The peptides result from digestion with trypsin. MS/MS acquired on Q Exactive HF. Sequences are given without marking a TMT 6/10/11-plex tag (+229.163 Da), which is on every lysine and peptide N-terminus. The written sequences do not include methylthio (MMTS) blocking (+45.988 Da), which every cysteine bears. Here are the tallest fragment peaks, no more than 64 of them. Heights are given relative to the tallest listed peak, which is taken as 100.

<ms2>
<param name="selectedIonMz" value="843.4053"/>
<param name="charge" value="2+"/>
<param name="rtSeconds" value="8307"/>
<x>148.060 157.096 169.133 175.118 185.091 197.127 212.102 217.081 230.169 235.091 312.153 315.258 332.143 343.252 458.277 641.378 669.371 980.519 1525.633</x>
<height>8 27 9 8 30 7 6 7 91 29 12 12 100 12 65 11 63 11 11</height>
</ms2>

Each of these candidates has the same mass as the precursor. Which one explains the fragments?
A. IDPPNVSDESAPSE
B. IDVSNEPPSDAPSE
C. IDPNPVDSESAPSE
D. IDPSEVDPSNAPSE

C, that is, IDPNPVDSESAPSE.

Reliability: high, 99%
Peak labels: 148.060: y1 | 157.096: internal PS-CO | 169.133: internal PV-CO | 185.091: internal PS | 197.127: internal PV | 212.102: internal PN | 217.081: y2-H2O | 230.169: tag ion | 235.091: y2 | 312.153: internal PVD | 315.258: a1 | 332.143: y3 | 343.252: b1 | 458.277: b2 | 641.378: a4 | 669.371: b4 | 980.519: b7